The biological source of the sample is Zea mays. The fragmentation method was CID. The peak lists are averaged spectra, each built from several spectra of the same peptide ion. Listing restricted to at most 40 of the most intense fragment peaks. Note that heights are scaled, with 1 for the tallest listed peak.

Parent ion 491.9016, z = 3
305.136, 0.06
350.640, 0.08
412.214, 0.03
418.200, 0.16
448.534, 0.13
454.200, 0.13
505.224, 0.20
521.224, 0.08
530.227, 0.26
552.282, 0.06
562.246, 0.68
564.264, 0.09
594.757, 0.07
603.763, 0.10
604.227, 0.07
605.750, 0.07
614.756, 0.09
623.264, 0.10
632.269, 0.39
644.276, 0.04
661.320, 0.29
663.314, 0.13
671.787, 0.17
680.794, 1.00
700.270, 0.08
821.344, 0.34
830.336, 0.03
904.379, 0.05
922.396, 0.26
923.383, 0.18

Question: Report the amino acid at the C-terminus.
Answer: Arginine, written R.

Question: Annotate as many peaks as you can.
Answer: 418.20 [y4] | 454.20 [y13+++] | 505.22 [y5] | 521.22 [y10-H2O++] | 530.23 [y10++] | 552.28 [b5] | 562.25 [y6] | 594.76 [y11-H2O++] | 603.76 [y11++] | 623.26 [y12-H2O++] | 632.27 [y12++] | 644.28 [y7-NH3] | 661.32 [y7] | 671.79 [y13-H2O++] | 680.79 [y13++] | 700.27 [int. PGFHTC[Carbamidomethyl]] | 821.34 [y8] | 904.38 [y9-H2O] | 922.40 [y9]

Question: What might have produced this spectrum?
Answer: LPGFHTC[Carbamidomethyl]VGSGGQ[Deamidated]R - almost certain, 99%